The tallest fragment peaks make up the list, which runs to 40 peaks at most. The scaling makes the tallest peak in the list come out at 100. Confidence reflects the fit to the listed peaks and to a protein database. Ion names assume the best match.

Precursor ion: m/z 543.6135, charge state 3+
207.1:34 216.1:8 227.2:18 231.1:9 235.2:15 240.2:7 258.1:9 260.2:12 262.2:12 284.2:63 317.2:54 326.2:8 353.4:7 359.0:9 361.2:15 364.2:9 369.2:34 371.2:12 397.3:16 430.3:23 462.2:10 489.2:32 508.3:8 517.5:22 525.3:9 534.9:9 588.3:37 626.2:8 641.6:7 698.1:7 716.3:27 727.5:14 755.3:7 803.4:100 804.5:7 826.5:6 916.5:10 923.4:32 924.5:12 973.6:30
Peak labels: 284.2 y2 +HK, 371.2 y3 +S, 626.2 y6 +AAL, 755.3 y7 +E, 826.5 y8 +A, 923.4 y9 +P, 462.2 y9++, 641.6 y12++ +TEQ, 698.1 y13++ +L, 235.2 b2 +AY, 803.4 b7, 369.2 y7-H2O++, 517.5 y10-H2O++, 207.1 a2, 804.5 b7 M+1, 924.5 y9 M+1
Peptide candidates:
1) AYLTEQPAEAALSHK (0.99)
PTMs: none
Chemical formula: C72H113N19O24
Precursor error: -1.2 ppm
Share of listed intensity explained: 49%
Bond coverage: 8 of 14
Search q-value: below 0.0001
Protein's organism: Bacillus subtilis
Observed mass: 1627.819 Da

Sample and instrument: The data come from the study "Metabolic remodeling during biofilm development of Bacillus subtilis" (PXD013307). Source species: Bacillus subtilis subsp. subtilis NCIB 3610 = ATCC 6051 = DSM 10. Sample details: strain: NCIB 3610; material: pellicle biofilm cells; time: 28 h. Peptides were generated by digestion with trypsin. The peptide ions were fragmented by HCD. The fragment scans are low resolution (about ±0.5 m/z).